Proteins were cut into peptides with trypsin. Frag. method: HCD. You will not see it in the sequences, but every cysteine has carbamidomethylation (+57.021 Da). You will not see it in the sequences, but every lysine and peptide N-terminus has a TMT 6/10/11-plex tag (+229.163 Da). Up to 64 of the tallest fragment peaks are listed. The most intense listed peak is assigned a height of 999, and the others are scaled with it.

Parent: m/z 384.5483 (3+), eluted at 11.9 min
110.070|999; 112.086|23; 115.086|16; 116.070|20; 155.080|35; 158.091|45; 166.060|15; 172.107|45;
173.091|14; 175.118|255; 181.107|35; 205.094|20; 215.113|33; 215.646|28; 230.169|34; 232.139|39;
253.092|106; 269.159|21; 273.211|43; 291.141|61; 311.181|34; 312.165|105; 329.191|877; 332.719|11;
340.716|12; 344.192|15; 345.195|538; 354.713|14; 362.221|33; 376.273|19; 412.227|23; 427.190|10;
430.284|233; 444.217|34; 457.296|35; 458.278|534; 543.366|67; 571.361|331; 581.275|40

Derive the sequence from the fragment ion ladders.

Taking the precursor at m/z 384.5483 with its charge of 3+, we get a neutral mass of 1150.623 Da.

y ladder from the C-terminus, baseline water + proton = 19.018:
y1 175.118: +156.100 = R
y2 232.139: +57.021 = G
y3 329.191: +97.052 = P
y4 444.217: +115.026 = D
y5 581.275: +137.058 = H
Last y ion to whole peptide (MH+): 570.36 = a gap that this step does not resolve

The b ions, taken from the N-terminus, build up from a proton (1.007):
b1 345.195: +344.188 = D with the terminal +229.16
b2 458.278: +113.083 = L/I
b3 571.361: +113.083 = L/I

The peptide DIIHDPGR is the match, with a theoretical mass of 1150.630 Da. The mass differences alone cannot distinguish L from I.

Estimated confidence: firm
Interpreted peaks:
y(1) +R 175.118
y(2) +G 232.139
y(3) +P 329.191
y(4) +D 444.217
y(5) +H 581.275
y(5)²⁺ 291.141
b(1) +D 345.195
b(2) +I 458.278
b(3) +I 571.361
b(4)²⁺ +H 354.713
b(5)²⁺ +D 412.227
y(1)-NH3 158.091
y(2)-NH3 215.113
y(3)-H2O 311.181
y(3)-NH3 312.165
y(4)-NH3 427.190
a(2) 430.284
a(3) 543.366
internal PG 155.080
internal HD 253.092
immonium H 110.070
immonium R-NH3 112.086
intact tag 230.169